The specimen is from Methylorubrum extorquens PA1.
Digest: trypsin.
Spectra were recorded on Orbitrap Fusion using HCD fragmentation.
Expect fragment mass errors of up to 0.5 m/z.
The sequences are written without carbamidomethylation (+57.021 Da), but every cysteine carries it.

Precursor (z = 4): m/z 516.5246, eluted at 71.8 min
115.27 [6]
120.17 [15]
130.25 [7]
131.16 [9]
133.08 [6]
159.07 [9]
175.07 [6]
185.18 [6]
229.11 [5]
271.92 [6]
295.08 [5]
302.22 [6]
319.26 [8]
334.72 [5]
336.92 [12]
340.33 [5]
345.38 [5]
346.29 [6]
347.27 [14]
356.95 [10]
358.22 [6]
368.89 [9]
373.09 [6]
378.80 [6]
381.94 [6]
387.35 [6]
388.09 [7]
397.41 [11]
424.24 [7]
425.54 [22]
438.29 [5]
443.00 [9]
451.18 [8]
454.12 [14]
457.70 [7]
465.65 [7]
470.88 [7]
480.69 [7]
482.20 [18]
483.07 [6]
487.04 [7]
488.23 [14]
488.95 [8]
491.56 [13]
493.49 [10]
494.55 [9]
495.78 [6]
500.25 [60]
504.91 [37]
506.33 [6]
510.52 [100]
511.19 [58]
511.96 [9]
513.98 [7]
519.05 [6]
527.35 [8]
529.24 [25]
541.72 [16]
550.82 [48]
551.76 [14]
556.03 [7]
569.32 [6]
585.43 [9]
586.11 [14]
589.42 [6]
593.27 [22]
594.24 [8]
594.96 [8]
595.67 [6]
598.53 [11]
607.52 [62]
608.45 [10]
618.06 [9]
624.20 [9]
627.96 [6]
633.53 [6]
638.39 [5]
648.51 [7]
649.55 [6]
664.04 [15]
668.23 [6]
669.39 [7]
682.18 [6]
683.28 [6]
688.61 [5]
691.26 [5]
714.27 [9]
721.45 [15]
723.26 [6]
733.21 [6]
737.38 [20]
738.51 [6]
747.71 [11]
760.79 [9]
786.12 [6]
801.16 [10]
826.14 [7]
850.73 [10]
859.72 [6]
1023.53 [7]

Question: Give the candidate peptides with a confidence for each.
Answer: RTELREVDTLLDEFAQK, confident, 99%

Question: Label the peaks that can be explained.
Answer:
y3 346.29
y4 493.49
y6 737.38
b9^2 550.82
b10^2 607.52
b11^2 664.04
b12^2 721.45
b5-18 638.39
b10-18^2 598.53
b7^2 or b11^3 443.00
y8^2 or b4-18 482.20
b4 or b8^2 500.25
immonium F 120.17
y6 M+1 738.51

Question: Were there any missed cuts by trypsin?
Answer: Yes, 2: after R1 and R5.

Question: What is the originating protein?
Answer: Uncharacterized protein (BK022_10095, A0A1S1P7Y0), residues 76 to 92 (other genes whose proteins hold it: 3).